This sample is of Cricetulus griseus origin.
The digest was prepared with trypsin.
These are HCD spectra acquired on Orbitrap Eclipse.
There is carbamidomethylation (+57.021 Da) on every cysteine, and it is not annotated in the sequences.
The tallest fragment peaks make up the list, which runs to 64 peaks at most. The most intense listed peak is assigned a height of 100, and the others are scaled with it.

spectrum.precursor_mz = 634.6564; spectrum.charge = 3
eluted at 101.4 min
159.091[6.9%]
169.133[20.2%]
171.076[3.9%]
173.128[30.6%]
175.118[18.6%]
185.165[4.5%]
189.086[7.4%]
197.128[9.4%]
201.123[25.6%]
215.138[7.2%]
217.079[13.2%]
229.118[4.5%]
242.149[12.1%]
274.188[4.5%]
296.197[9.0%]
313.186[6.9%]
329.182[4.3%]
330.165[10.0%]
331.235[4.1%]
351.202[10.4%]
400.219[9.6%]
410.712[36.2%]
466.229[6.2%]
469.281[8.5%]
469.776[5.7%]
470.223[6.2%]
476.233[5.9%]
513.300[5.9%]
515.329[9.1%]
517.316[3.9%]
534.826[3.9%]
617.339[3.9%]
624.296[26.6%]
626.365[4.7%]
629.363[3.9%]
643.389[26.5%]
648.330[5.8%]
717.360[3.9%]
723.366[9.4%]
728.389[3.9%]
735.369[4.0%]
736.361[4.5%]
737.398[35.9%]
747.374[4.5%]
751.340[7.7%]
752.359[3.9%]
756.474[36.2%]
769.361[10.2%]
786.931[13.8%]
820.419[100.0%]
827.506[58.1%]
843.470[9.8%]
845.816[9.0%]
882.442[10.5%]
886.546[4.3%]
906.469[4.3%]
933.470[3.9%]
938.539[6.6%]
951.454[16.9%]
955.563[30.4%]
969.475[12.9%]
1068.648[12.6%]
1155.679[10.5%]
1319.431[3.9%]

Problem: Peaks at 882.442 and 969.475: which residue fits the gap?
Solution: The observed gap, 87.033, agrees with the residue mass of serine (S), 87.032.

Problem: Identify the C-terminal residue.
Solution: Lysine, K.

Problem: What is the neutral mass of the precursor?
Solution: Neutral mass = 3 × (m/z − 1.00728) = 1900.947 Da.

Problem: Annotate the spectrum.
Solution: {"y(3)+": 351.202, "y(4)+": 466.229, "y(6)+": 624.296, "y(7)+": 723.366, "y(8)+": 820.419, "y(8)++": 410.712, "b(2)+": 201.123, "b(6)+": 648.330, "b(7)+": 735.369, "b(8)+": 882.442, "b(9)+": 969.475, "b(7)-H2O+": 717.360, "b(9)-H2O+": 951.454, "b(9)-H2O++": 476.233, "a(2)+": 173.128, "internal PVSAD": 470.223}

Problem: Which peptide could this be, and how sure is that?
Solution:
1. SIKDGFSFSIPVSADGFK: 99%
Likely co-fragmented peptide: ISLQAIQQLVR, 2+, precursor 634.89. Ions: y(1)+ 175.118, y(2)+ 274.188, b(5)+ 513.300, y(4)+ 515.329, y(5)+ 643.389, y(6)+ 756.474, y(7)+ 827.506, y(8)+ 955.563, y(9)+ 1068.648, y(10)+ 1155.679